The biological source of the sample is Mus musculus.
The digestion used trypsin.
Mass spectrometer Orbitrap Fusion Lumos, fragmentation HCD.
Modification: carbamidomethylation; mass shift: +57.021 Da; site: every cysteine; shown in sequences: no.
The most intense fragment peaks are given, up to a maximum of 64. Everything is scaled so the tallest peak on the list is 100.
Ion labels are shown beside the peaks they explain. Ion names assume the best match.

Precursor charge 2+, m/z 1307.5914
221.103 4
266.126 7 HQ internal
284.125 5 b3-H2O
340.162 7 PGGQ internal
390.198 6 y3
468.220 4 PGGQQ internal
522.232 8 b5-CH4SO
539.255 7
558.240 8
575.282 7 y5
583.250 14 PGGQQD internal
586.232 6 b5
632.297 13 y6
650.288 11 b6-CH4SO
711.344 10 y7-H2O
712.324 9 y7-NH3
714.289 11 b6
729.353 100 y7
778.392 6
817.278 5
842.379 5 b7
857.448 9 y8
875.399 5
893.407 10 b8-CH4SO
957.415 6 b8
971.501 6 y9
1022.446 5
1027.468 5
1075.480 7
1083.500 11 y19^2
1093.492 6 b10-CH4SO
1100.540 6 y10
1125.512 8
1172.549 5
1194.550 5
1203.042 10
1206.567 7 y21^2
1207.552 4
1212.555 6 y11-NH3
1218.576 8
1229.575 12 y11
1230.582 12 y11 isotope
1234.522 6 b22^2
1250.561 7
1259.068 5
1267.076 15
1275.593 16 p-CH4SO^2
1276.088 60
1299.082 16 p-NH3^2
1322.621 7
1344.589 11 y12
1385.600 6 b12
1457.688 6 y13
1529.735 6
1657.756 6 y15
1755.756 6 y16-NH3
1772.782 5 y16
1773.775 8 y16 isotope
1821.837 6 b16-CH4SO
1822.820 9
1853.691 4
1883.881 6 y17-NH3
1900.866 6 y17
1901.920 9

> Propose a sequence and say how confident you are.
{"DSVM[+15.9949]HQKDEALDEENKPGGQQDK": "near certain"}